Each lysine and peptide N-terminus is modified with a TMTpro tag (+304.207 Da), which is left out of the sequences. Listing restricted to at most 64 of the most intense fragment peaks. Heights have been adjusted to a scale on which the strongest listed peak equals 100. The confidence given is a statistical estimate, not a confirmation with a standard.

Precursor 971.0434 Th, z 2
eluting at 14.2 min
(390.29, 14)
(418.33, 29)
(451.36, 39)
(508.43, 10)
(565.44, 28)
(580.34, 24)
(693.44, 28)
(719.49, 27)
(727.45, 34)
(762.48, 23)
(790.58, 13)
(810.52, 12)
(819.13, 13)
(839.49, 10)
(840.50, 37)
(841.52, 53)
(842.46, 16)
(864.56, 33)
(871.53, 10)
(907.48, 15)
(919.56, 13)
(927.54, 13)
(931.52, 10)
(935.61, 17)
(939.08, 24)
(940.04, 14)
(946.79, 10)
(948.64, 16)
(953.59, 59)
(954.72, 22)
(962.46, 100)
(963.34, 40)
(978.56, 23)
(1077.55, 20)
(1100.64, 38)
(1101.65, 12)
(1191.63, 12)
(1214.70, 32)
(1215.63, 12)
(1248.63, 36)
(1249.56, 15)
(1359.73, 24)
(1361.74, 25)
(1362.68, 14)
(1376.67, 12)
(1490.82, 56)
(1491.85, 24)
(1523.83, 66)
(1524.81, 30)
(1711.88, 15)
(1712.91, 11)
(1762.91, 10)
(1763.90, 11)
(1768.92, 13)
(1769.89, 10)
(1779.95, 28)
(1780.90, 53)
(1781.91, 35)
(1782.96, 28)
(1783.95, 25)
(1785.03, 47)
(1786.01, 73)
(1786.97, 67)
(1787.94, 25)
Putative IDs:
1. IFQGNVHNFEK, probability 99%
Chemical formula: C77[13C]14H139N19[15N]4O23
Theoretical neutral mass: 1940.0765 Da
Precursor error: -2.2 ppm
Intensity explained: 52%
Cleavages seen: 10 of 10
From protein: U5 small nuclear ribonucleoprotein 40 kDa protein (SNRNP40, Q96DI7)
Protein positions: 276-286
Observed mass: 1940.072 Da
Annotated peaks:
390.29	a1
418.33	b1
451.36	y1
565.44	b2
580.34	y2
693.44	b3
727.45	y3
762.48	y10++
841.52	y4
842.46	y4 M+1
864.56	b5
935.61	a6
962.46	precursor-H2O++
978.56	y5
1077.55	y6
1100.64	b7
1101.65	b7 M+1
1191.63	y7
1214.70	b8
1215.63	b8 M+1
1248.63	y8
1249.56	y8 M+1
1359.73	y9-NH3
1361.74	b9
1362.68	b9 M+1
1376.67	y9
1490.82	b10
1491.85	b10 M+1
1523.83	y10
1524.81	y10 M+1

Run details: Organism of origin: Homo sapiens. Sample conditions: strain: HEK293T; material: cultured cells; extract: AHA-labelled newly synthesized proteins, streptavidin enrichment. The protease used was trypsin. Spectra from Orbitrap Fusion Lumos, fragmentation method CID. Expect fragment mass errors of up to 0.5 m/z.